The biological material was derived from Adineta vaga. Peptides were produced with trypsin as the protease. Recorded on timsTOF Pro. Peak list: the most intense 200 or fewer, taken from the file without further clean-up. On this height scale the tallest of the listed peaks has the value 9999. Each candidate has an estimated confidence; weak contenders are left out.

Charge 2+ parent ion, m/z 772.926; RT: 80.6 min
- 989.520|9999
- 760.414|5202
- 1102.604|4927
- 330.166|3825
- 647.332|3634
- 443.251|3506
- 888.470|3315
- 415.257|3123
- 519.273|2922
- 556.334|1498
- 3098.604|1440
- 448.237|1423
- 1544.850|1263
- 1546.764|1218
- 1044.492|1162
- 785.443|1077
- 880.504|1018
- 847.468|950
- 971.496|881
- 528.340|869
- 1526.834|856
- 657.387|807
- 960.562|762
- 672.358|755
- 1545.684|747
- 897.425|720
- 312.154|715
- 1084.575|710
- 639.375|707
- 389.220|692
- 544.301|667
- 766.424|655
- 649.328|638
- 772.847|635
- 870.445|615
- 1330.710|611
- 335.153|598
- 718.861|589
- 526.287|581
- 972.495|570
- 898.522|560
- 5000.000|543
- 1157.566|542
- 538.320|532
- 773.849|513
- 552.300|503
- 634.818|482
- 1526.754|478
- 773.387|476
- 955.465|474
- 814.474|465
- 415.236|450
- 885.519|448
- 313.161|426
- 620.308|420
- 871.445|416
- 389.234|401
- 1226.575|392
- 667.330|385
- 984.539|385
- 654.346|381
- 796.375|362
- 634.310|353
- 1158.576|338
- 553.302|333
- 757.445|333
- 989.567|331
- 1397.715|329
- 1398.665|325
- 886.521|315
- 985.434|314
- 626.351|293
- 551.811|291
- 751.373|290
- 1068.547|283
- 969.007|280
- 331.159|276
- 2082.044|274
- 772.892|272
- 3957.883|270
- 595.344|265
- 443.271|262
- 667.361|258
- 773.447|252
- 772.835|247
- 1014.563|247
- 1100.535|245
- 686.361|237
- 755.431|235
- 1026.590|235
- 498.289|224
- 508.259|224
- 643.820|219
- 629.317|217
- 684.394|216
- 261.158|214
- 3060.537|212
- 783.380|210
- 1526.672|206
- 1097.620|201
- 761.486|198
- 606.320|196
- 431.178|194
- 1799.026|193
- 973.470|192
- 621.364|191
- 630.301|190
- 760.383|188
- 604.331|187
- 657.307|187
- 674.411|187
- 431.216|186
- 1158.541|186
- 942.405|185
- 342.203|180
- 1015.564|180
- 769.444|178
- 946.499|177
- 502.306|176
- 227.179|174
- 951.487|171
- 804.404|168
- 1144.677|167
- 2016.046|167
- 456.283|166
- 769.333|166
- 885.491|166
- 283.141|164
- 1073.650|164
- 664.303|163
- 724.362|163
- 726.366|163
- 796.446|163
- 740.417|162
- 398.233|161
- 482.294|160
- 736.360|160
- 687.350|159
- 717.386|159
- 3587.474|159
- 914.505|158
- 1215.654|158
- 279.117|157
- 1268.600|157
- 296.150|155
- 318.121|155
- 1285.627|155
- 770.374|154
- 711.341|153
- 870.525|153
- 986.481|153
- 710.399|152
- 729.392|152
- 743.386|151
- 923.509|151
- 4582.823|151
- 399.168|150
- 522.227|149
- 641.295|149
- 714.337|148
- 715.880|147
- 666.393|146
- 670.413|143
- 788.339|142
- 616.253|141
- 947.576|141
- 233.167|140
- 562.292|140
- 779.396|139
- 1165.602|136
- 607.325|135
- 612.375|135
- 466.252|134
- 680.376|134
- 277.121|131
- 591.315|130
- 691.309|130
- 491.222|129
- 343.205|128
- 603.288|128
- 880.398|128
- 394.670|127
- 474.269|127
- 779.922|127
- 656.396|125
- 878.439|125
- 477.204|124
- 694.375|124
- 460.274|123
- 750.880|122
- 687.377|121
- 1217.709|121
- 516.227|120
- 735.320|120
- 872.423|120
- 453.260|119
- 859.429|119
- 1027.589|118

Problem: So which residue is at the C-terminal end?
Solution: R, that is, arginine.

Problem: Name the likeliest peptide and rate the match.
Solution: LTDIITQLQALC[+57.0215]R [99%]

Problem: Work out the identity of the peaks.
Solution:
- b3-18, 312.15
- y2-17, 318.12
- b3, 330.17
- y2, 335.15
- internal DII, 342.20
- a4, 415.26
- b4, 443.25
- y3, 448.24
- internal IITQ, 456.28
- y4, 519.27
- a5, 528.34
- b5-18, 538.32
- y9^2+, 551.81
- b5, 556.33
- y5-17, 630.30
- b6-18, 639.38
- y5, 647.33
- b6, 657.39
- y6-17, 743.39
- a7, 757.45
- y6, 760.41
- b7, 785.44
- a8, 870.53
- b8-18, 880.50
- y7, 888.47
- b8, 898.52
- y8-18, 971.50
- y8-18 iso1, 972.50
- y8, 989.52
- b9, 1026.59
- b9 iso1, 1027.59
- b10, 1097.62
- y9, 1102.60
- y11, 1330.71
- parent, 1544.85